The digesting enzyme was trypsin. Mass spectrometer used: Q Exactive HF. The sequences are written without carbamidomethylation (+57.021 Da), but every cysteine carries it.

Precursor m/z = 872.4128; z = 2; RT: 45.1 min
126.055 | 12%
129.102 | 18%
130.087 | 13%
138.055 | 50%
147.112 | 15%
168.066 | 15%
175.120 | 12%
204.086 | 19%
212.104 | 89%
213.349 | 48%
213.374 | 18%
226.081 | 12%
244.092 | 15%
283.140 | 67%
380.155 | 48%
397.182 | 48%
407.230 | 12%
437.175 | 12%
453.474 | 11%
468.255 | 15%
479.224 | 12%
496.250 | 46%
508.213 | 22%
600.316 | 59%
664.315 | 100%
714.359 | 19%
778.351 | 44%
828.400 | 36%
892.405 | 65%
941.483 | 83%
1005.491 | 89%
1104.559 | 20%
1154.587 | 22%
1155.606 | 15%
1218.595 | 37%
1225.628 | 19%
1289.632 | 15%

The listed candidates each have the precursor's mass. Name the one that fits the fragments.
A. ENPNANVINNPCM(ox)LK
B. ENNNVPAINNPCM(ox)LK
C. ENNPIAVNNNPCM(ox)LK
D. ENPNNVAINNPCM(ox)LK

Option A. Matched b and y ions: 10 for A, 7 for B, 7 for C and 8 for D.

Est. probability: 99%
What each peak is:
  664.315 y5
  1005.491 y8
  941.483 y8-64
  283.140 internal PNA
  892.405 y7
  600.316 y5-64
  397.182 internal NPNA
  496.250 internal PNANV
  778.351 y6
  1218.595 y10
  828.400 y7-64
  508.213 b5-18
  1104.559 y9
  714.359 y6-64
  1225.628 y11-64
  129.102 y1-18
  1289.632 y11
  147.112 y1
  244.092 b2
  130.087 y1-17
  437.175 b4-18
  226.081 b2-18
  407.230 y3